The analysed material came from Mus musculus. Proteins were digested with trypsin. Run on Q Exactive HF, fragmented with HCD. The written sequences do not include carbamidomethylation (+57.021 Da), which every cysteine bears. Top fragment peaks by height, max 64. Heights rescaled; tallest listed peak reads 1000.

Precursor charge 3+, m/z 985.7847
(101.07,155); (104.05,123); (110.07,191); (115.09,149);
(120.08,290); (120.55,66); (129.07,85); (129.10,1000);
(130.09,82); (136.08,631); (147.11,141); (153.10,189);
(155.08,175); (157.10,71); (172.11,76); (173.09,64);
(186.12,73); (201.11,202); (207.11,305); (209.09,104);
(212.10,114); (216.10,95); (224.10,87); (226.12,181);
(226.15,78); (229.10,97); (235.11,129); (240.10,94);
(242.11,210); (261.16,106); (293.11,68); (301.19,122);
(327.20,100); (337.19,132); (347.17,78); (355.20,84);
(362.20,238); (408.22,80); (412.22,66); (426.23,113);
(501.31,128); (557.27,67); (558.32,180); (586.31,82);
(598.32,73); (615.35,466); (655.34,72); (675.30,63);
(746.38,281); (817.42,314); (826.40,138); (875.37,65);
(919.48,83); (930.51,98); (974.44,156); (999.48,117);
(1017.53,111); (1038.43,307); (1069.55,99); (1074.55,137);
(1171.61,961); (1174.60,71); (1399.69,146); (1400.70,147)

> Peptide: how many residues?
Length: 28 residues.

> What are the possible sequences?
{"AYEQVM(ox)HYPGGYGSPMPGSLAMGPVTNK": 0.99}

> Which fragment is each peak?
101.07 → immonium Q
104.05 → immonium M
110.07 → immonium H
129.10 → y1-H2O
130.09 → y1-NH3
136.08 → immonium Y
147.11 → y1
155.08 → PG internal
173.09 → y3-NH3++
201.11 → PM-CO internal
207.11 → a2
212.10 → PGG internal
216.10 → TN internal
224.10 → GSP-H2O internal
229.10 → PM internal
235.11 → b2
242.11 → GSP internal
261.16 → y2
293.11 → YE internal
355.20 → PGSL internal
362.20 → y3
412.22 → PVTN internal
426.23 → PGSLA internal
557.27 → PGSLAM internal
558.32 → y5
586.31 → y12++
598.32 → y6-NH3
615.35 → y6
746.38 → y7
817.42 → y8
875.37 → b7
930.51 → y9
974.44 → b8-CH4SO
1017.53 → y10
1038.43 → b8
1074.55 → y11
1171.61 → y12
1399.69 → y14
1400.70 → y14 iso1

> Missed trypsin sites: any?
It has none.

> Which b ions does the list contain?
b2, b7 and b8.